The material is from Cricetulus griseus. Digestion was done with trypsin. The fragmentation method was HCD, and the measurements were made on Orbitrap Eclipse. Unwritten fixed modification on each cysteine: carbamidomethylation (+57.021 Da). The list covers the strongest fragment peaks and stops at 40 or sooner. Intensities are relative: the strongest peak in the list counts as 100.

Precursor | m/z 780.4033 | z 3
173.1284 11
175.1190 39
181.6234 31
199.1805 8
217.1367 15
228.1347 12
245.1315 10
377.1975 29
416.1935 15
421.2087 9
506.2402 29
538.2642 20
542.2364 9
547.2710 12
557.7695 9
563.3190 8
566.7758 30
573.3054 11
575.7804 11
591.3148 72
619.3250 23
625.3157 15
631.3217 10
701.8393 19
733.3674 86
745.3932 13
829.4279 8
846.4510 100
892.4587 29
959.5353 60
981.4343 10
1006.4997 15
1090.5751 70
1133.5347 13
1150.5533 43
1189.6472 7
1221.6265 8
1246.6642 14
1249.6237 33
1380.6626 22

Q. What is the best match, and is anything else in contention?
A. PPPEGLPGFNSGVMLLNLEAMR, 0.99

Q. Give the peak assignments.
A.
mz,ion
175.1190,y1
377.1975,y3
506.2402,y4
619.3250,y5
733.3674,y6
846.4510,y7
959.5353,y8
1090.5751,y9
1189.6472,y10
1246.6642,y11
421.2087,b4
591.3148,b6
745.3932,b8
892.4587,b9
1006.4997,b10
1150.5533,b12
1249.6237,b13
1380.6626,b14
829.4279,y7-NH3
573.3054,b6-H2O
1133.5347,b12-NH3
563.3190,a6
1221.6265,a13
217.1367,internal ML-CO
228.1347,internal LN
245.1315,internal ML
416.1935,internal PGFN

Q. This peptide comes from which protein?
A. Arf-GAP with coiled-coil, ANK repeat and PH domain-containing protein (I79_000610, G3GSJ5), residues 739 to 760 (not unique: other genes encoding it, 2).

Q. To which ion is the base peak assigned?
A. The m/z 846.4510 peak is y7, meaning the last 7 residues (LNLEAMR), charge 1+.

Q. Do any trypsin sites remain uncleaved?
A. None.

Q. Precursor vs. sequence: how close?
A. Since the calculated m/z is 780.4011, the error works out to +2.9 ppm.